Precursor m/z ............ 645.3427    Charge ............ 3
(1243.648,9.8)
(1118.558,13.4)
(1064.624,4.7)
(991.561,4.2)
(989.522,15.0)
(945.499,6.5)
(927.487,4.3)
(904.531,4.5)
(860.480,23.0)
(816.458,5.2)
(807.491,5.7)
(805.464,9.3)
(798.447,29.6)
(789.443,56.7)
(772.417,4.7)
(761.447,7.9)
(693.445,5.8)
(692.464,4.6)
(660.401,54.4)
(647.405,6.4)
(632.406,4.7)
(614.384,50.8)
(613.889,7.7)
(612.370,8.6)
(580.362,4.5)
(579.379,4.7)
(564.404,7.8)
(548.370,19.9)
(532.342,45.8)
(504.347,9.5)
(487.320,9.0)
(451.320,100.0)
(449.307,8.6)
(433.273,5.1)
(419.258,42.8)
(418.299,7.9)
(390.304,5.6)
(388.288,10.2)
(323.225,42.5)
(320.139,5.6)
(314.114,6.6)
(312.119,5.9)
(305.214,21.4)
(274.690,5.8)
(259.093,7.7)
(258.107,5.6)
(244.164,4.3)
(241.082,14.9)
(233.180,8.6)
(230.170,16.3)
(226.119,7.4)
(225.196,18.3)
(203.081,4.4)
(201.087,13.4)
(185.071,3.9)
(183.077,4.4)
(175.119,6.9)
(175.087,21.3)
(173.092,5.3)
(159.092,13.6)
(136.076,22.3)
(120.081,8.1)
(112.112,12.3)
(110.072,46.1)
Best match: (+304.21)-NLQEAEEW(+15.99)YK(+304.21)
ID confidence: strong, 90%
PTMs: a TMTpro tag on the N-terminus, oxidation on W8 and a TMTpro tag on K10
Monoisotopic mass: 1933.0078 Da
Precursor error: -0.8 ppm
Matched intensity: 61%
Cleavages seen: 9 of 9
Neutral mass: 1933.006 Da
Order taken from the database: none
Fragment ions: 136.076 = immonium Y, 159.092 = immonium W, 173.092 = internal EA-CO, 183.077 = internal EA-H2O, 201.087 = internal EA, 241.082 = internal EE-H2O, 258.107 = internal QE, 259.093 = internal EE, 305.214 = intact tag, 419.258 = b1, 451.320 = y1, 504.347 = a2, 532.342 = b2, 614.384 = y2, 632.406 = a3, 660.401 = b3, 761.447 = a4, 772.417 = b4-NH3, 789.443 = b4, 798.447 = y3-H2O, 816.458 = y3, 860.480 = b5, 927.487 = y4-H2O, 945.499 = y4, 989.522 = b6, 1118.558 = b7

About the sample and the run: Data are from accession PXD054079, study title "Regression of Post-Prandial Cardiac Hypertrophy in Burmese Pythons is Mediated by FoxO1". The specimen is from Python bivittatus. Sample details: material: heart ventricle tissue; mixed: pooled feeding timepoints (TMT multiplex). Digestion protease: trypsin. Measured on Q Exactive HF-X. Where isotope peaks gave a fragment's charge, it was converted to its singly charged m/z.